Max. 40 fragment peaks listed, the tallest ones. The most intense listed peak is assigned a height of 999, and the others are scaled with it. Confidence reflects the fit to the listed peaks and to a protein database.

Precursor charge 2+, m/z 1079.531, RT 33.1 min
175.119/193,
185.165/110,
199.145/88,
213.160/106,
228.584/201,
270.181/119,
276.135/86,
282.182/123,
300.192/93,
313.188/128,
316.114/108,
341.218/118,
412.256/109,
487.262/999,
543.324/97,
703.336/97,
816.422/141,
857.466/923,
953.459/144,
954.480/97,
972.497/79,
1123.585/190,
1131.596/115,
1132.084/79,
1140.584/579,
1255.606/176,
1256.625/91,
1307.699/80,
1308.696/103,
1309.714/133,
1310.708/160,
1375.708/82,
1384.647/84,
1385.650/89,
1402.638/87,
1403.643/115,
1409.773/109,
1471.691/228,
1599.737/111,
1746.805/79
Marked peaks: 857.466 -> y(7); 1140.584 -> y(10); 1471.691 -> y(13); 175.119 -> y(1); 1255.606 -> y(11); 313.188 -> internal-VAAA; 270.181 -> b(3); 341.218 -> b(4); 1599.737 -> y(14); 412.256 -> b(5); 954.480 -> y(8)-H2O; 1385.650 -> y(12) 13C; 199.145 -> b(2); 276.135 -> internal-FQ; 1384.647 -> y(12); 972.497 -> y(8); 1746.805 -> y(15)
Sequence: VVAAAFQSEDPADPC(+57.02)ALLQR, probability 99%
PTMs: carbamidomethylation on C15 | Chemical formula: C93H148N26O31S | Monoisotopic mass: 2157.0525 Da | Intensity explained: 48% | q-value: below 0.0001 | Protein match: ATP-dependent RNA helicase DDX51 (DDX51, Q8N8A6) | Residues the ladder does not order: P11-A12, P14-Q19

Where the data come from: The sample was taken from Homo sapiens. Arsenite-induced stress granules enriched by mild lysis and differential centrifugation, immunoprecipitated via GFP-G3BP1 on magnetic beads; on-bead reduction, alkylation, digestion, desalting; LC-MS/MS on Orbitrap Exploris 480, positive ESI. Sample conditions: material: stress granule immunoprecipitate; genotype: FUS P525L; treatment: anti-GFP pull-down (GFP-G3BP1); stress: sodium arsenite 0.5 mM. Enzymatic digestion was performed using trypsin. Setup: Orbitrap Exploris 480, HCD.